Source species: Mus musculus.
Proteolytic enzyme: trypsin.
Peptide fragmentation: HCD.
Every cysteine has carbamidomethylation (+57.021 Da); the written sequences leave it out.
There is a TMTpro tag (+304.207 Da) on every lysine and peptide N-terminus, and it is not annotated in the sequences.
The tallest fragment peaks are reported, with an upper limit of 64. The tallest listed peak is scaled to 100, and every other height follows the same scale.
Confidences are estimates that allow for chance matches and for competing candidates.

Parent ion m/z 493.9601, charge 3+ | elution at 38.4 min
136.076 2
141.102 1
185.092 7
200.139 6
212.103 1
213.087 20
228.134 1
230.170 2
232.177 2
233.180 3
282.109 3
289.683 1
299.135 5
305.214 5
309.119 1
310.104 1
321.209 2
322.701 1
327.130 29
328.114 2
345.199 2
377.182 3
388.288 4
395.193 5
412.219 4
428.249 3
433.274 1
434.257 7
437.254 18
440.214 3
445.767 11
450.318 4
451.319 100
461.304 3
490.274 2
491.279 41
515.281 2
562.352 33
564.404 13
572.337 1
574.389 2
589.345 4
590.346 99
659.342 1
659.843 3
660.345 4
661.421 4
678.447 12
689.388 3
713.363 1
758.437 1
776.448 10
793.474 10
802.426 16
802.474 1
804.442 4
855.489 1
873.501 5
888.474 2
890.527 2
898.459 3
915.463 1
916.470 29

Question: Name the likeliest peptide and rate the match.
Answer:
1. EGVPDNIK: high, 99%

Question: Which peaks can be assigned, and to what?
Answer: {"y1": 451.319, "y2": 564.404, "y3": 678.447, "y4": 793.474, "y5": 890.527, "y5++": 445.767, "b1": 434.257, "b2": 491.279, "b3": 590.346, "b5": 802.426, "b6": 916.470, "y3-NH3": 661.421, "y4-NH3": 776.448, "y5-NH3": 873.501, "y5-NH3++": 437.254, "b3-H2O": 572.337, "b6-H2O": 898.459, "a3": 562.352, "a6": 888.474, "int. PD-CO": 185.092, "int. NI-CO": 200.139, "int. PD": 213.087, "int. NI": 228.134, "int. PDN": 327.130, "int. PDNI": 440.214, "cleaved tag": 305.214}

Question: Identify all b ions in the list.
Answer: b1, b2, b3, b5 and b6.

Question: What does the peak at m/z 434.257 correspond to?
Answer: The peak at m/z 434.257 belongs to b1, i.e. the first residue (E), charge 1+.

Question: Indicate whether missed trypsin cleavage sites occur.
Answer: The peptide contains none.